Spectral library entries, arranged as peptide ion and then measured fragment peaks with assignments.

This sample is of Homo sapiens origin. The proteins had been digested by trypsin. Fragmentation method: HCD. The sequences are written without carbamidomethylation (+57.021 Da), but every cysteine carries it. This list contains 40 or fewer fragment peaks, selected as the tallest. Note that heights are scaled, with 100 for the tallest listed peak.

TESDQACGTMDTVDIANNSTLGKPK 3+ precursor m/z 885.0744
129.10 19 y1-H2O
140.07 14
185.09 10
201.12 11 TV internal
203.10 100 a2
231.10 84 b2
244.17 56 y2
319.11 15 CGT internal
331.12 21 SDQ internal
347.23 15
372.26 19 y3
402.16 18 SDQA internal
408.16 27
415.15 13 b4-H2O
429.28 29 y4
478.27 13
488.18 11
506.19 11
515.29 15 y10^2
542.36 14 y5
565.17 19
571.83 11 y11^2
632.25 16 b6
643.41 11 y6
648.32 14
730.45 22 y7
844.48 12 y8
880.31 13
958.53 53 y9
1010.50 10
1011.48 16 y19^2
1029.57 76 y10
1142.65 26 y11
1143.64 16
1257.68 70 y12
1356.75 22 y13
1357.73 11
1457.76 14
1572.79 19
1703.82 13
Match confidence: 99%

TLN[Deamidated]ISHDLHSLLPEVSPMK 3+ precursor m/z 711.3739
110.07 7 imm. H
187.14 84 a2
201.12 7 IS internal
215.14 24 b2
330.17 34 b3
375.21 30 y3
394.21 14 y7^2
395.20 7
453.21 7 N[Deamidated]ISH internal
462.24 15 y4
502.76 7
516.76 10 b9^2
517.26 13 b9^2 M+1
551.27 19 b10-H2O^2
551.77 23 b10-H2O^2 M+1
560.28 21 b10^2
560.78 30
561.30 19
562.31 7
602.82 7
603.32 11
607.81 23 b11-H2O^2
608.31 36
616.82 17 b11^2
617.32 29
673.36 13 b12^2
673.86 26
705.71 12 parent-NH3^3
782.37 16 b7
787.40 100 y7
802.42 7
845.94 19
900.49 15 y8
901.49 16 y8 M+1
902.48 17
950.99 9 y17-NH3^2
959.99 49
1014.57 8
1100.60 13 y10
1101.61 17 y10 M+1
Match confidence: 99%

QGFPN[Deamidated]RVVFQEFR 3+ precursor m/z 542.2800
101.07 8 a1
102.06 8 imm. E
110.07 16
120.08 100 imm. F
129.10 30
136.08 46
140.08 6
143.12 5
147.11 8
158.09 8 a2
168.08 22 b2-H2O
169.06 5 b2-NH3
173.13 7
175.12 26 y1
185.16 7
186.09 6 b2
187.11 20
249.16 18
251.10 6
315.14 5 b3-H2O
316.13 6 b3-NH3
322.19 24 y2
492.29 7
536.27 5 parent-H2O^3
536.61 6 parent-H2O^3 M+1
579.29 8 y4
589.80 8 y9-NH3^2
598.31 26 y9^2
609.32 5
637.83 6 y10-H2O^2
638.33 7 y10-NH3^2
639.36 10
646.84 22 y10^2
726.35 10 y5
776.42 5
809.48 13
825.43 6 y6
867.39 5
868.40 6
924.50 6 y7
Match confidence: 99%

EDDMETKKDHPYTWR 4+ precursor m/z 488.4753
129.10 15
171.08 7
175.12 9 y1
181.06 29
199.07 20
219.08 12
227.07 21 b2-H2O
233.13 17
342.10 15 b3-H2O
352.68 8 y5-H2O^2
361.19 10
361.69 100 y5^2
397.14 13
444.57 13 y10^3
444.90 14 y10^3 M+1
462.25 47 y3
479.73 8
481.58 29
483.97 19 parent-H2O^4
484.22 29 parent-NH3^4
493.23 8
531.26 30 y12^3
551.78 12 y8^2
563.94 12
564.27 20
569.61 43 y13^3
569.94 50 y13^3 M+1
592.26 9
597.25 9
602.28 7
606.26 29 b10-H2O^2
607.95 26 y14^3
610.34 13
615.83 8 y9^2
625.31 41 y4
666.35 16 y10^2
721.87 10 y11-H2O^2
722.37 63 y5
730.87 15 y11^2
859.43 9 y6
Match confidence: 99%

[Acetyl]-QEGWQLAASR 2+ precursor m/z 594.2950
120.08 8
136.08 12
143.08 28 a1
159.09 36 imm. W
171.08 100 b1
175.12 17 y1
187.09 7
239.09 8
241.08 7
244.11 7 GW internal
262.15 25 y2
285.01 11
299.06 7
300.12 13 b2
315.14 7 WQ internal
327.14 6
333.19 42 y3
345.15 6
355.07 28
355.14 7
357.07 11
357.14 33 b3
372.17 7 GWQ internal
404.23 68 y4
483.20 8
489.24 7
501.21 7 EGWQ internal
514.19 7
517.31 70 y5
543.22 10 b4
585.28 6 parent-H2O^2
628.34 17 y6-NH3
645.37 81 y6
689.36 5
784.36 7 b6
789.88 7
831.45 32 y7
888.47 75 y8
999.50 10 y9-H2O
1017.51 99 y9
Match confidence: 99%